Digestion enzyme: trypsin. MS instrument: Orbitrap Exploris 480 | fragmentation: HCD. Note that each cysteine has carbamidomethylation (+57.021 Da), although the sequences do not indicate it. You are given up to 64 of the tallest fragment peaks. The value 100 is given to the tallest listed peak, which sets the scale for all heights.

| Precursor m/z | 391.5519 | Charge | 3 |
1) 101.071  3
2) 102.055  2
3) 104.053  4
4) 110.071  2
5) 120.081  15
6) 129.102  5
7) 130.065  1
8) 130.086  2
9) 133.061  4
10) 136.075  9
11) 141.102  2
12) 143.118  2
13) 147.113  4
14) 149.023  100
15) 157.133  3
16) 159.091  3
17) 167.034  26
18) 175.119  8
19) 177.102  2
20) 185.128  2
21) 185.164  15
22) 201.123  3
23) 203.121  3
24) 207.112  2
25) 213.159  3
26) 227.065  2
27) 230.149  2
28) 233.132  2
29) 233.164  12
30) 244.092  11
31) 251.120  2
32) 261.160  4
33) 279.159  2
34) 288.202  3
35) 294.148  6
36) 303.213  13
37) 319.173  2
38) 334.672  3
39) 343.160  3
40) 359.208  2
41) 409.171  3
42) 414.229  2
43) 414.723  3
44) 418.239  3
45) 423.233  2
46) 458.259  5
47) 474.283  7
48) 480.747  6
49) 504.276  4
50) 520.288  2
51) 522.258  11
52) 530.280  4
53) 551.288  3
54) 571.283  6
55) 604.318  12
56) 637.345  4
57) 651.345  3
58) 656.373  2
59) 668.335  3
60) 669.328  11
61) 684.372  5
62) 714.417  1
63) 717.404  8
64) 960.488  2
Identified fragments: 175.119 -> y1, 303.213 -> y2, 418.239 -> y3, 604.318 -> y4, 717.404 -> y5, 359.208 -> y5++, 423.233 -> y6++, 960.488 -> y7, 480.747 -> y7++, 530.280 -> y8++, 213.159 -> b2, 294.148 -> y4-NH3++, 414.229 -> y6-H2O++, 414.723 -> y6-NH3++, 185.164 -> a2, 343.160 -> internal-VDQ, 101.071 -> Q immonium, 159.091 -> W immonium
Best hit: LVDQIWDKR - low, 50%; IVDQIWDKR - low, 50%
Neutral mass: 1171.634 Da